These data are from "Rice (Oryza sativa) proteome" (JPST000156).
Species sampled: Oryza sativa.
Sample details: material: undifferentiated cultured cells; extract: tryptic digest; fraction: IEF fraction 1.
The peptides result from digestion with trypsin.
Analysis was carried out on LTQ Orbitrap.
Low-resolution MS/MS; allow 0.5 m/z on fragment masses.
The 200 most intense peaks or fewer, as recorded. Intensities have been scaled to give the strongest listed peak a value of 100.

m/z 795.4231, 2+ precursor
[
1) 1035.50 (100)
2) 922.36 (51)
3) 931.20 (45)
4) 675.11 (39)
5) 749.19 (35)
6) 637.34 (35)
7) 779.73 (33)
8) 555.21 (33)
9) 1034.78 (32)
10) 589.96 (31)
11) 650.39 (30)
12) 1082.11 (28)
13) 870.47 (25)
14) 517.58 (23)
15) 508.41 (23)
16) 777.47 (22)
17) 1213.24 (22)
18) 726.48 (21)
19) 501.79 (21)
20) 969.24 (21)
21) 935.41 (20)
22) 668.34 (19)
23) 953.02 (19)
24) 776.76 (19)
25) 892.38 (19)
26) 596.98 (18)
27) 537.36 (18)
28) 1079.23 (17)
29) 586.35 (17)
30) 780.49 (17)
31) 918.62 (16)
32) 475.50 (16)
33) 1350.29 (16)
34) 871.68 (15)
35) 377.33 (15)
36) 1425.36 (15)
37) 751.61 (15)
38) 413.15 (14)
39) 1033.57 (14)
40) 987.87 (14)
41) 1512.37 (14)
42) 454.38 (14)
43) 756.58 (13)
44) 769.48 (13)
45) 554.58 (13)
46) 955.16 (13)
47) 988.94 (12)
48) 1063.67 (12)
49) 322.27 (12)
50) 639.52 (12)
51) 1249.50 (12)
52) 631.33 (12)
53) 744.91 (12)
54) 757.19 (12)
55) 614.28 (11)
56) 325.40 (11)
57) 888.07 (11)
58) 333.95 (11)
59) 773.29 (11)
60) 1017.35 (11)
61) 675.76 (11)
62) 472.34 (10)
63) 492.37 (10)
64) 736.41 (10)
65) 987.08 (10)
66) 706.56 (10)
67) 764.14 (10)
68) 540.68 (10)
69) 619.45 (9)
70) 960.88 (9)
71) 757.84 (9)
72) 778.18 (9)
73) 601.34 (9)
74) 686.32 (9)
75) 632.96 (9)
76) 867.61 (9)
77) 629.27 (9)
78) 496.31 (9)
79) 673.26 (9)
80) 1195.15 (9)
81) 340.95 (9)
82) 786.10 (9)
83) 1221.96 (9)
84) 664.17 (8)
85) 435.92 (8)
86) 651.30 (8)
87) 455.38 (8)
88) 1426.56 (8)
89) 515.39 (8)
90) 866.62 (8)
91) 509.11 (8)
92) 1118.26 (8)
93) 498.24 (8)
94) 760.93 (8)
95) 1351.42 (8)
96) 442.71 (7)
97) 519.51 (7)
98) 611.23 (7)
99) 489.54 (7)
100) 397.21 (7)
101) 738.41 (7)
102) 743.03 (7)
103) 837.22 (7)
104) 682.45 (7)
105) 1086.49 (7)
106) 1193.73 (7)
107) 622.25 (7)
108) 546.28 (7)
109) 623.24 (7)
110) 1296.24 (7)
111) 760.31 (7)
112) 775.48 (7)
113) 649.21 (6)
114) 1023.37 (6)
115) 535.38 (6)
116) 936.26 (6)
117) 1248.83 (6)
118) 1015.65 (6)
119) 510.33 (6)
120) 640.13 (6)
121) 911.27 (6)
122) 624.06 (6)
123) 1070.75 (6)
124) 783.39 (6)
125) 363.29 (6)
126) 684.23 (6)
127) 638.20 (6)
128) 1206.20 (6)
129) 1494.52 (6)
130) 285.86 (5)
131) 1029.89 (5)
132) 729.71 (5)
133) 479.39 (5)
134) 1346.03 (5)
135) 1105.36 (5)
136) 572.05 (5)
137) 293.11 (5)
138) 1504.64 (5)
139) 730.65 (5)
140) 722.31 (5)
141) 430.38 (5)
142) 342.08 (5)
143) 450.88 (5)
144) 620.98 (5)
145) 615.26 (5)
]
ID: LLNTLLEGVEMTEK
Confidence: 99%
Monoisotopic mass: 1588.8382 Da
Mass error: -4.1 ppm
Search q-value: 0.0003
From protein: GrpE protein homolog (Os08g0338700, B9G0F2)
Location: 216-229
Protein's organism: Oryza sativa
Stretches of unproven order: T4-L5, E10-M11, T12-K14
Annotation: y9 = 1035.50, y8 = 922.36, y5 = 637.34, b5 = 555.21, b6-H2O = 650.39, b9-H2O = 935.41, b6 = 668.34, b5-H2O = 537.36, y3 = 377.33, y11 = 1249.50, y6 = 736.41, b3 = 340.95, y7 2+ = 397.21, y12 2+ = 682.45, b9-H2O iso1 = 936.26, y5 iso1 = 638.20